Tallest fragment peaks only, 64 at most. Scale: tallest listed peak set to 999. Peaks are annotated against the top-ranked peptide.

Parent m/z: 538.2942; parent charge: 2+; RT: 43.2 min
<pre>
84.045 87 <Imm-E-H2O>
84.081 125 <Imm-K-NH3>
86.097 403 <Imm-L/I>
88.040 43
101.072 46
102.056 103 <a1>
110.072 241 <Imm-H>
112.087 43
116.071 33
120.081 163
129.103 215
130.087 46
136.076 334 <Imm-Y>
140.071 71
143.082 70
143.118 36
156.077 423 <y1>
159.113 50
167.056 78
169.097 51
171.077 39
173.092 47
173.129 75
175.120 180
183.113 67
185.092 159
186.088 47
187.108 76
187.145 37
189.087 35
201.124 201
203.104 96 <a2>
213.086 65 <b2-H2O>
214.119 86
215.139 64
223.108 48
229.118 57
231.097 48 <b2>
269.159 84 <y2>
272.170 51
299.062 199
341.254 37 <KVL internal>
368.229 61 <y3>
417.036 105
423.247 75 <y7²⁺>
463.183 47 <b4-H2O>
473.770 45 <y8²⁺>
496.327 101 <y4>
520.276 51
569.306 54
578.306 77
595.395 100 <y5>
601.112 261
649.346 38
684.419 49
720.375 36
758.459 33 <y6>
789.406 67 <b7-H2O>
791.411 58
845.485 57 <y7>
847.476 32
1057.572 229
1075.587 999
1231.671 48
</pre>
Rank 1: ETSYVKVLH - 99%
Bond coverage: 8 of 8

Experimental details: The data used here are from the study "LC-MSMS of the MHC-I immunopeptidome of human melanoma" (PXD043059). Origin (species): Homo sapiens. Conditions of this sample: extract: MHC class I immunoprecipitated peptides. Protease: none. The instrument used was orbitrap.